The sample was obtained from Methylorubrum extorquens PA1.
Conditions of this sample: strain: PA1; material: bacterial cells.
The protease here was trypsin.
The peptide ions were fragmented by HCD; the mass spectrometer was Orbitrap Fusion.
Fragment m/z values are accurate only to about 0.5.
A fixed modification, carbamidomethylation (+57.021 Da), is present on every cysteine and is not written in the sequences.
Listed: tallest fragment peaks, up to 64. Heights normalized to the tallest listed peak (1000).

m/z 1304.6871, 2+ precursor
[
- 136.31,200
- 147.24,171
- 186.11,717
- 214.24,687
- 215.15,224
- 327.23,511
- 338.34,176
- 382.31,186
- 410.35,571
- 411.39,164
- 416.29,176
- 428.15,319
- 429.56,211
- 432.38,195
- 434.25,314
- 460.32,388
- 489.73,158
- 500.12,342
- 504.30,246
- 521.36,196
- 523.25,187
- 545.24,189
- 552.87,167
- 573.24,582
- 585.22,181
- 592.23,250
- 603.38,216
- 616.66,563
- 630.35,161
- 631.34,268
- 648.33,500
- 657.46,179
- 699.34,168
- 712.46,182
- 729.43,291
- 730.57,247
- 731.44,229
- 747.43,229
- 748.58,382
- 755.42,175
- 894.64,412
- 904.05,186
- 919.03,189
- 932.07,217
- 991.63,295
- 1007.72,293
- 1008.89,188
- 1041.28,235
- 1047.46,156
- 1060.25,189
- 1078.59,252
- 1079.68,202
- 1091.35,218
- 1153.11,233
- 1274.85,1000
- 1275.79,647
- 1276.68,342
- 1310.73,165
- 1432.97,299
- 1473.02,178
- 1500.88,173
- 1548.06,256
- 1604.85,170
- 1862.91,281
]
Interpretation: NVLTYGVGGSLDSAPVALNSTANFLK
Est. probability: 0.99
Competing matches: none in contention
Molecular formula: C116H186N30O38; Error: +2.0 ppm; Share of listed intensity explained: 53%; Bonds covered: 14 of 25
Annotation: 147.24 is y1 | 521.36 is y4 | 592.23 is y5 | 894.64 is y8 | 1007.72 is y9 | 1078.59 is y10 | 1274.85 is y12 | 1432.97 is y14 | 1548.06 is y15 | 1091.35 is y22^2 | 214.24 is b2 | 327.23 is b3 | 428.15 is b4 | 648.33 is b6 | 747.43 is b7 | 504.30 is y4-NH3 | 410.35 is b4-H2O | 573.24 is b5-H2O | 630.35 is b6-H2O | 631.34 is b6-NH3 | 729.43 is b7-H2O | 186.11 is a2 | 136.31 is imm(Y) | 1008.89 is y9 iso1 | 1079.68 is y10 iso1 | 1275.79 is y12 iso1